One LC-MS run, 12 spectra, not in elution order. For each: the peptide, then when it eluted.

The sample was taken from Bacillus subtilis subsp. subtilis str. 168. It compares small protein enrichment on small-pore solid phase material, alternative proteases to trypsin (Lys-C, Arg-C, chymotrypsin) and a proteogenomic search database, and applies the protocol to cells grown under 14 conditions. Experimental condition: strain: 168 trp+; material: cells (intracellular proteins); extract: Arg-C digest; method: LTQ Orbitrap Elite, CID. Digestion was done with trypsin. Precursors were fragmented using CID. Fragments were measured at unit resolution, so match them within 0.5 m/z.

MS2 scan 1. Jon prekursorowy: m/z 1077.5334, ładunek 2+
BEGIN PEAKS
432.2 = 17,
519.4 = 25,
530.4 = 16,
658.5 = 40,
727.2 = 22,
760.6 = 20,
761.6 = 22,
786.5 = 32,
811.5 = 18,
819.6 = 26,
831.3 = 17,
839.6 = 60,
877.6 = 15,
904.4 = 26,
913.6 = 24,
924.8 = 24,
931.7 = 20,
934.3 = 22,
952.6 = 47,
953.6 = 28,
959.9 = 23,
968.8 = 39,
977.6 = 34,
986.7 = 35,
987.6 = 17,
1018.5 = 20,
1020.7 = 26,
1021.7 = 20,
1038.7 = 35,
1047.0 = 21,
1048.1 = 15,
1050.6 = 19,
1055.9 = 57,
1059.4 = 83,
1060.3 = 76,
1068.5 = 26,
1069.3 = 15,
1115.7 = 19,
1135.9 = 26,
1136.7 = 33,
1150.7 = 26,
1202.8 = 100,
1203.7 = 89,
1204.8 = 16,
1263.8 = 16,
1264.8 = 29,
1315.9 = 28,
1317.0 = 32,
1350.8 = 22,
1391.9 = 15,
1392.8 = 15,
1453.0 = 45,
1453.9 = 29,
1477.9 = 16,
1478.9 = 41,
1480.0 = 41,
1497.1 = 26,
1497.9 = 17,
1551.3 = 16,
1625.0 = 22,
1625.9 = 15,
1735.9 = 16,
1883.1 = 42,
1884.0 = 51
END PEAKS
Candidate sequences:
1) TVEENEHISETVKKEEPR | near certain
Marked peaks: 530.4 y4+, 658.5 y5+, 786.5 y6+, 986.7 y8+, 1115.7 y9+, 1202.8 y10+, 1315.9 y11+, 1453.0 y12+, 727.2 y12++, 977.6 y16++, 839.6 b7+, 952.6 b8+, 1625.0 b14+, 877.6 b15++, 1883.1 b16+, 1150.7 b10-H2O+, 1350.8 b12-H2O+, 1478.9 b13-H2O+, 1735.9 b15-H2O+, 811.5 a7+, 968.8 y16-H2O++ or y8-H2O+, 953.6 b8+ M+1, 987.6 y8+ M+1, 1203.7 y10+ M+1, 1453.9 y12+ M+1, 1480.0 b13-H2O+ M+1, 1625.9 b14+ M+1, 1884.0 b16+ M+1
Recorded at 18.1 min

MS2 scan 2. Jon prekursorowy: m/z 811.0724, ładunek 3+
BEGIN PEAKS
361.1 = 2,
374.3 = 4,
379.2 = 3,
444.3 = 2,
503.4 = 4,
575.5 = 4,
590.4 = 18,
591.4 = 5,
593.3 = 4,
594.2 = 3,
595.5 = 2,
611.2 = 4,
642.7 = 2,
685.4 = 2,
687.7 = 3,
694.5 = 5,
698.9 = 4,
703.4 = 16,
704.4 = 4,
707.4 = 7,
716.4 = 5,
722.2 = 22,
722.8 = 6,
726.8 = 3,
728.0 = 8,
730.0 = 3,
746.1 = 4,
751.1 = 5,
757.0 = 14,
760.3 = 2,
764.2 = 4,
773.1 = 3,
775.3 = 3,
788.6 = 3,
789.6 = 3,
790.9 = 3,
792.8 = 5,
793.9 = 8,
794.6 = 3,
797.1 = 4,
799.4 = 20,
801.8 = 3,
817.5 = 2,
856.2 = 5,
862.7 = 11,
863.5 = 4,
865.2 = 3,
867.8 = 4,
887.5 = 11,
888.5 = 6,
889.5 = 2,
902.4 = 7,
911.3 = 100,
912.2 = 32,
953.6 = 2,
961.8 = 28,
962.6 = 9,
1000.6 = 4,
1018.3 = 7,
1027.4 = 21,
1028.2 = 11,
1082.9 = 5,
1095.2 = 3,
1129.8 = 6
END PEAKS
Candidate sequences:
1) YSQMTPHELNTEIALLSEKAR | near certain
Marked peaks: 374.3 y3+, 503.4 y4+, 590.4 y5+, 703.4 y6+, 887.5 y8+, 1000.6 y9+, 1129.8 y10+, 793.9 y14++, 862.7 y15++, 911.3 y16++, 961.8 y17++, 1027.4 y18++, 757.0 y20+++, 379.2 b3+, 611.2 b5+, 716.4 b12++, 361.1 b3-H2O+, 799.4 b14-H2O++ or y7-NH3+, 591.4 y5+ M+1, 704.4 y6+ M+1, 888.5 y8+ M+1
Recorded at 40.1 min

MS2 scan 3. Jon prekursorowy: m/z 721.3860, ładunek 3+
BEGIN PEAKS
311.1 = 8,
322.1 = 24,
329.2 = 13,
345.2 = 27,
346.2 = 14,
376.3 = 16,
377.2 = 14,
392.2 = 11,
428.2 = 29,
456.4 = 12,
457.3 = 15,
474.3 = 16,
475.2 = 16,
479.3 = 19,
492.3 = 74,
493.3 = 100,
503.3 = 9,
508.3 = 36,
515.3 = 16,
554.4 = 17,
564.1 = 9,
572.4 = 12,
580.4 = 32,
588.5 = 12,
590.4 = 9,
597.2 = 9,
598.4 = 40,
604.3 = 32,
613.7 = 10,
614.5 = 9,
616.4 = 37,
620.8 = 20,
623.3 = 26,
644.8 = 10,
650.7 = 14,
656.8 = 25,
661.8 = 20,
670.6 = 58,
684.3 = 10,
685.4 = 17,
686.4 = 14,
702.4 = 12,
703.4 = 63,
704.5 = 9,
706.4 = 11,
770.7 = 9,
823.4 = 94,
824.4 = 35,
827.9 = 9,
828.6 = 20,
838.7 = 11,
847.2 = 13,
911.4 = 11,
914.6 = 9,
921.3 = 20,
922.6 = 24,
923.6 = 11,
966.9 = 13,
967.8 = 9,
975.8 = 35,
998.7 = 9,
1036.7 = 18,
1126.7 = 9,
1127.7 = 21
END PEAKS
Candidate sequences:
1) IVEKQKETGLNVVTDGEFR | near certain
Marked peaks: 322.1 y2+, 508.3 y4+, 623.3 y5+, 823.4 y7+, 922.6 y8+, 1036.7 y9+, 604.3 y11++, 847.2 y15++, 975.8 y17++, 598.4 b5+, 428.2 b7++, 1126.7 b10+, 564.1 b10++, 620.8 b11++, 670.6 b12++, 770.7 b14++, 827.9 b15++, 921.3 b17++, 580.4 b5-H2O+, 824.4 y7+ M+1, 923.6 y8+ M+1
Recorded at 28.1 min

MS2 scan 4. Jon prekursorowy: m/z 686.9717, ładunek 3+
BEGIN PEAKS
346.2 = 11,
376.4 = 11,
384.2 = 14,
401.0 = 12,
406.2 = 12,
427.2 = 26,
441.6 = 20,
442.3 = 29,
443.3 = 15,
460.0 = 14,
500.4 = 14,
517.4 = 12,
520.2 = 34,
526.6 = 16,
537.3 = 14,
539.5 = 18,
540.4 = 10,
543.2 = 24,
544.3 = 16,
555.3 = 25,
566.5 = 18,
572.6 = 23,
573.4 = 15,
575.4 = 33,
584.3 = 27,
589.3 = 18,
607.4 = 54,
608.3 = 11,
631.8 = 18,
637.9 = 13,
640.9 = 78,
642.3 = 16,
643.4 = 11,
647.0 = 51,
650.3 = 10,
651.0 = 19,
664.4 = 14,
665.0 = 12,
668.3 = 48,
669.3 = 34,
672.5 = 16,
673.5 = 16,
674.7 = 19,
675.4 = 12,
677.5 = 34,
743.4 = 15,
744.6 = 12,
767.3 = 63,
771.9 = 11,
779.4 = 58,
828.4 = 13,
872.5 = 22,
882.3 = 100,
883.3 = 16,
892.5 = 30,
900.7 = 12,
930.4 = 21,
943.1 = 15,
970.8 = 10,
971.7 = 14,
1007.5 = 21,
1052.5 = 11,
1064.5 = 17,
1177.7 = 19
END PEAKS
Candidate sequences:
1) MKQEYVLDGLDC[+57.0215]SNC[+57.0215]AR | near certain
Marked peaks: 406.2 y3+, 520.2 y4+, 607.4 y5+, 767.3 y6+, 384.2 y6++, 882.3 y7+, 1052.5 y9+, 584.3 y10++, 640.9 y11++, 771.9 y13++, 900.7 y15++, 779.4 b6+, 892.5 b7+, 1007.5 b8+, 1064.5 b9+, 1177.7 b10+, 647.0 b11++, 943.1 b16++, 575.4 y10-H2O++, 589.3 b10++ or y5-H2O+, 608.3 y5+ M+1, 883.3 y7+ M+1
Recorded at 31.6 min

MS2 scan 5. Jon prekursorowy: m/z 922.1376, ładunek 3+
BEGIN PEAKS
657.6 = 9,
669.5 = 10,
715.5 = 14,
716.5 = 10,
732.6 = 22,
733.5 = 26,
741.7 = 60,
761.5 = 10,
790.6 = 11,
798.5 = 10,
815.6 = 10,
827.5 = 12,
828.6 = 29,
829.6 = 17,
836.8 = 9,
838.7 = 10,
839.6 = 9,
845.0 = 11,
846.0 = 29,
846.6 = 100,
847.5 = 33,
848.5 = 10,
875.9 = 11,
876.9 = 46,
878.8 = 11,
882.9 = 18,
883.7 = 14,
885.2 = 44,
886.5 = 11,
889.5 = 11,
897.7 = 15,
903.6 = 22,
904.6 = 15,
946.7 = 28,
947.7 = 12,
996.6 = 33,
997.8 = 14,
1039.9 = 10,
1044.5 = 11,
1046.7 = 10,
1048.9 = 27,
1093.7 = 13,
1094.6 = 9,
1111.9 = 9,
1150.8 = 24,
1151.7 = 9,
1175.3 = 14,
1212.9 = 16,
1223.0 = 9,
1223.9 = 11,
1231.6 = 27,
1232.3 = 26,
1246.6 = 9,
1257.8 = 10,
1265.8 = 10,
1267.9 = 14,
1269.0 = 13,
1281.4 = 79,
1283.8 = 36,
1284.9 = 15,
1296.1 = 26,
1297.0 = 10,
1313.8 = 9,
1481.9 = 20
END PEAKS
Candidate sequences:
1) AALDQGITLIDTAPAYGFGQSEEIVGK | near certain
Marked peaks: 761.5 y7+, 889.5 y8+, 946.7 y9+, 1093.7 y10+, 1150.8 y11+, 1313.8 y12+, 1481.9 y14+, 741.7 y14++, 885.2 y17++, 1048.9 y20++, 669.5 b7+, 1212.9 b12+, 1283.8 b13+, 836.8 b17++, 1175.3 b23++, 1281.4 b25++, 1265.8 b13-H2O+, 657.6 y12++ or y6-NH3+, 827.5 y16++ or b17-H2O++, 947.7 y9+ M+1, 1094.6 y10+ M+1, 1151.7 y11+ M+1, 1284.9 b13+ M+1
Recorded at 57.2 min

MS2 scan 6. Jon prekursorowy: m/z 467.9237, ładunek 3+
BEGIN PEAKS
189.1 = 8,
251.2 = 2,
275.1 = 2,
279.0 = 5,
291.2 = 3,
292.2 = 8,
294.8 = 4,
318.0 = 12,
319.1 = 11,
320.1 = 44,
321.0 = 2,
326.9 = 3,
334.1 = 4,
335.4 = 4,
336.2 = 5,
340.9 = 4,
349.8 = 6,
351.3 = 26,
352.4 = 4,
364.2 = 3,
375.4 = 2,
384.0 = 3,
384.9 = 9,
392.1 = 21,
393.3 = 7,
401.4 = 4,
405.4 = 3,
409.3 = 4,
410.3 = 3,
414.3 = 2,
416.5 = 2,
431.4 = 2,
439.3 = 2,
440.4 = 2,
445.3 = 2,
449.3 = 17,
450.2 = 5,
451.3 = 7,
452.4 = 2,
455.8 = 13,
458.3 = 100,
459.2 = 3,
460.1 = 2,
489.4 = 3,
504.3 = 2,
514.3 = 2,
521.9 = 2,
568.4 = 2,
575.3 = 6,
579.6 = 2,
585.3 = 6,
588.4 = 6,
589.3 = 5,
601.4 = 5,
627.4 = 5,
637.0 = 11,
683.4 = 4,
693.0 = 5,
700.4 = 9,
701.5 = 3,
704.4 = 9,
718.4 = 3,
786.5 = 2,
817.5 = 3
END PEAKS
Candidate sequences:
1) QAKGTVIEAELDK | near certain
Marked peaks: 504.3 y4+, 575.3 y5+, 704.4 y6+, 817.5 y7+, 409.3 y7++, 585.3 b6+, 458.3 a5+ or y8++
Recorded at 21.6 min

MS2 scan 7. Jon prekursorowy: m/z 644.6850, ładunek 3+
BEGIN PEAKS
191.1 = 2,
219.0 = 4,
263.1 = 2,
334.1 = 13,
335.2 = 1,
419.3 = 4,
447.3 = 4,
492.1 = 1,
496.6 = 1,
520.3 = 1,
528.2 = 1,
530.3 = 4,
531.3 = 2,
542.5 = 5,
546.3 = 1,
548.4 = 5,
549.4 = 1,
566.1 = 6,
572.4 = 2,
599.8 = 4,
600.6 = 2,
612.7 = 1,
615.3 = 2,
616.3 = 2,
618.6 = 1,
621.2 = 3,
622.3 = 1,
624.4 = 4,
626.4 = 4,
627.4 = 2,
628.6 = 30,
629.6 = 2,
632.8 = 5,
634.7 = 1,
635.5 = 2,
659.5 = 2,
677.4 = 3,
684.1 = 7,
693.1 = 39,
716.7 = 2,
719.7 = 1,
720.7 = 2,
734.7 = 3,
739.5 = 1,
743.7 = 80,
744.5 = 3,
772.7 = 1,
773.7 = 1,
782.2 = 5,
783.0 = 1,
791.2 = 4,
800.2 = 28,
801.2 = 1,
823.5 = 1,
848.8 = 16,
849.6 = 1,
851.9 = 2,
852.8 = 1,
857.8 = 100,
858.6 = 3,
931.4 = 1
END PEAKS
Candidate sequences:
1) AFDLTEGDTPIAEALKKL | near certain
Marked peaks: 542.5 y10++, 599.8 y11++, 628.6 y12++, 693.1 y13++, 743.7 y14++, 800.2 y15++, 857.8 y16++, 219.0 b2+, 334.1 b3+, 447.3 b4+, 548.4 b5+, 677.4 b6+, 848.8 y16-H2O++, 530.3 b5-H2O+, 659.5 b6-H2O+, 191.1 a2+, 549.4 b5+ M+1
Recorded at 59.7 min

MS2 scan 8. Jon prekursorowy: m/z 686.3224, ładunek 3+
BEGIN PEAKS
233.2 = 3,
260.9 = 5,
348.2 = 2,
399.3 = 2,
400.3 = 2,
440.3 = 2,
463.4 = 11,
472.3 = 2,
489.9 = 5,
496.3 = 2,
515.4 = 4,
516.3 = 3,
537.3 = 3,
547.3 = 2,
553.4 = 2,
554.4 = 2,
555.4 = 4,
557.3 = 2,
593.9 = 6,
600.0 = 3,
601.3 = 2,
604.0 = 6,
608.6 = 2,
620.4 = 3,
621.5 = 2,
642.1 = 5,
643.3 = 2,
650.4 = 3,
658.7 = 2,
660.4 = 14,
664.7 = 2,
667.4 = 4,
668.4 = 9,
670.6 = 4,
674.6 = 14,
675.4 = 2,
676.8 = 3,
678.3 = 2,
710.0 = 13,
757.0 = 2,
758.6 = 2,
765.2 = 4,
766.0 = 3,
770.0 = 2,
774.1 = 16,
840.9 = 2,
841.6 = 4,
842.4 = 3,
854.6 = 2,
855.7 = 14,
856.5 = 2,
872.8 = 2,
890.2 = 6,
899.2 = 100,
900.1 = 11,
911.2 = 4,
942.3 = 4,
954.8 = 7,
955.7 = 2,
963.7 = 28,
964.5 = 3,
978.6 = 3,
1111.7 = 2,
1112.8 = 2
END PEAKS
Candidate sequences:
1) MESYQVLLDHYYPKDR | very likely
Marked peaks: 515.4 y4+, 841.6 y6+, 978.6 y7+, 604.0 y9++, 710.0 y11++, 774.1 y12++, 855.7 y13++, 899.2 y14++, 963.7 y15++, 348.2 b3+, 233.2 a2+, 660.4 y10++ or y5-H2O+
Recorded at 38.9 min

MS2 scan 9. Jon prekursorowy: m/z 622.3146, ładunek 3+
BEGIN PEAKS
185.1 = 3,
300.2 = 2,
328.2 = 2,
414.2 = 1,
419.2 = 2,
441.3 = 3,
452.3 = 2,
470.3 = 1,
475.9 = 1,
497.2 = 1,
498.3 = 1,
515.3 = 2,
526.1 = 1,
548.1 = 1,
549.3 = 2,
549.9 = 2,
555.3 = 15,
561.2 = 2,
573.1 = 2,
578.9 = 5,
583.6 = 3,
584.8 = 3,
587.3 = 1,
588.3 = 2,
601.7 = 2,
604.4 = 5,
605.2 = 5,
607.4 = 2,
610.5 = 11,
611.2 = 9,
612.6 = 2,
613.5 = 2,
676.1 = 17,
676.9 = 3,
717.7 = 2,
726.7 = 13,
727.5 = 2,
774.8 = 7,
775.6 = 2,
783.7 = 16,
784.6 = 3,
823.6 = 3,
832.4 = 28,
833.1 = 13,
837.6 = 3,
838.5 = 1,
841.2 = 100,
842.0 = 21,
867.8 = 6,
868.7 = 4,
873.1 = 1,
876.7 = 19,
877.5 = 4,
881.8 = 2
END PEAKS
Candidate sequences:
1) LADNTNANTIGAKETGFK | near certain
Marked peaks: 452.3 y4+, 837.6 y8+, 583.6 y11++, 676.1 y13++, 726.7 y14++, 783.7 y15++, 841.2 y16++, 876.7 y17++, 185.1 b2+, 611.2 b6-H2O+, 555.3 y16-H2O+++ or y16-NH3+++, 832.4 y16-NH3++ or y16-H2O++, 838.5 y8+ M+1
Recorded at 22.2 min

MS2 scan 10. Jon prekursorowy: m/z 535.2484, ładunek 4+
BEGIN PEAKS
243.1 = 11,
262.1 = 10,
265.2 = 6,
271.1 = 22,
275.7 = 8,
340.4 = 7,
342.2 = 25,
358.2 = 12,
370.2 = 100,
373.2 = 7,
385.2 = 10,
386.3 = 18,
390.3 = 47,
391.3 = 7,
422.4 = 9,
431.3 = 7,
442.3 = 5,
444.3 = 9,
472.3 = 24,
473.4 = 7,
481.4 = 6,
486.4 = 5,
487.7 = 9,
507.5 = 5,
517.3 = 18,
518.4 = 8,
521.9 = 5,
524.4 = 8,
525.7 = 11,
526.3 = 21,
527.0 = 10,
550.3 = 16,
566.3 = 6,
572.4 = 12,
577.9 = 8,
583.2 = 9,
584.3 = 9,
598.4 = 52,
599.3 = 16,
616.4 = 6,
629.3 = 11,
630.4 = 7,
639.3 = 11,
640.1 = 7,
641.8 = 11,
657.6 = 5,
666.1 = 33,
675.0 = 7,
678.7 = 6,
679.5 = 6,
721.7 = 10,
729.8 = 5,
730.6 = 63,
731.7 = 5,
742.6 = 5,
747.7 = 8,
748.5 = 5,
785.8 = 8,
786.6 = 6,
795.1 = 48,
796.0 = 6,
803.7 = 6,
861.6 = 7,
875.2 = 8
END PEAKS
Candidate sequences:
1) KEGWSDSAIKEVEEC[+57.0215]GASR | near certain
Marked peaks: 262.1 y2+, 390.3 y4+, 550.3 y5+, 275.7 y5++, 583.2 y10++, 639.3 y11++, 675.0 y12++, 861.6 b8+, 616.4 b11++, 666.1 b12++, 730.6 b13++, 795.1 b14++, 373.2 y4-NH3+, 487.7 b9++ or b13+++, 391.3 y4+ M+1
Recorded at 30.7 min

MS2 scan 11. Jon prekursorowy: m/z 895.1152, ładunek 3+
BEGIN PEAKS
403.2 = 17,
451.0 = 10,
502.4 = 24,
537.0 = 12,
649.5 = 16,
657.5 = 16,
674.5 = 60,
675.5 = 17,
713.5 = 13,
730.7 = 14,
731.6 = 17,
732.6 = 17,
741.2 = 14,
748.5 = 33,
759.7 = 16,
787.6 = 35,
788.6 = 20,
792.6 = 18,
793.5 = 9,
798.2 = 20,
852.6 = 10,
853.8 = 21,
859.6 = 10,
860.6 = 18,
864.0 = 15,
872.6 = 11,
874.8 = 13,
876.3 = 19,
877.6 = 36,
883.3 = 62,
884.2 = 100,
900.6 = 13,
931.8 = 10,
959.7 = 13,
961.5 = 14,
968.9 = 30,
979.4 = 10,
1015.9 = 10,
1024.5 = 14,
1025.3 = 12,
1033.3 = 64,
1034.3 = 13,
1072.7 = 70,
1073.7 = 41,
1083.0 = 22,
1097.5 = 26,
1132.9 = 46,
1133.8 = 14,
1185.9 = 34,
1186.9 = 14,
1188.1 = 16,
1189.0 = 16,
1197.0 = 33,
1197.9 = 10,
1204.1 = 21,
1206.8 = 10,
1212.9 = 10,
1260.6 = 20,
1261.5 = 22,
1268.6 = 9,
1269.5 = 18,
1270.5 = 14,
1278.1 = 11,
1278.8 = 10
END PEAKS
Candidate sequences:
1) QYQAKEETSTGFQLGDLIGDKLNK | near certain
Marked peaks: 502.4 y4+, 674.5 y6+, 787.6 y7+, 900.6 y8+, 451.0 y8++, 1072.7 y10+, 537.0 y10++, 1185.9 y11+, 759.7 y14++, 853.8 y16++, 968.9 y18++, 1033.3 y19++, 1097.5 y20++, 1132.9 y21++, 1197.0 y22++, 748.5 b6+, 877.6 b7+, 961.5 b8-NH3+, 657.5 y12++ or y6-NH3+, 675.5 y6+ M+1, 788.6 y7+ M+1, 1073.7 y10+ M+1, 1186.9 y11+ M+1
Recorded at 42.1 min

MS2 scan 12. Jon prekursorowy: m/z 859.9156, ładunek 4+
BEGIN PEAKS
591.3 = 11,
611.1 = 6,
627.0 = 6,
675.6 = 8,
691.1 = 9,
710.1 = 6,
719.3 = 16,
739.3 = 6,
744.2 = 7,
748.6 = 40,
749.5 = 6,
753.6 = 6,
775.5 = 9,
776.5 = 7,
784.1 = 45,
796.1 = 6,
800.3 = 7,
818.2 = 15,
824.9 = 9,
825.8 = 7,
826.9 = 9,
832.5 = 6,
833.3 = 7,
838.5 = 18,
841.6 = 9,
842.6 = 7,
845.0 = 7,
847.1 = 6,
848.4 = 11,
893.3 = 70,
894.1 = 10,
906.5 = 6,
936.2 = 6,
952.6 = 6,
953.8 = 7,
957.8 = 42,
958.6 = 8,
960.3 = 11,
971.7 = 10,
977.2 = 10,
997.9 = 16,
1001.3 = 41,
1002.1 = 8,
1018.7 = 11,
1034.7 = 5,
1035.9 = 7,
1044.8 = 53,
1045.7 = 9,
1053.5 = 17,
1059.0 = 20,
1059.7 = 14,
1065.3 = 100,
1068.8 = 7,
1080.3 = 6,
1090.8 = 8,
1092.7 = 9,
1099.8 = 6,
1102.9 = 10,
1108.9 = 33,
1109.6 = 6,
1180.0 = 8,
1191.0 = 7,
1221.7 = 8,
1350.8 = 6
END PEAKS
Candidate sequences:
1) MISDLKSMWEGASSEAFADQYEQLKPSFIK | near certain
Marked peaks: 591.3 y5+, 719.3 y6+, 832.5 y7+, 627.0 y10++, 748.6 y12++, 784.1 y13++, 893.3 y15++, 957.8 y16++, 1001.3 y17++, 1044.8 y18++, 1080.3 y19++, 1108.9 y20++, 775.5 b7+, 906.5 b8+, 675.6 b12++, 826.9 b15++, 971.7 b18++
Recorded at 55.7 min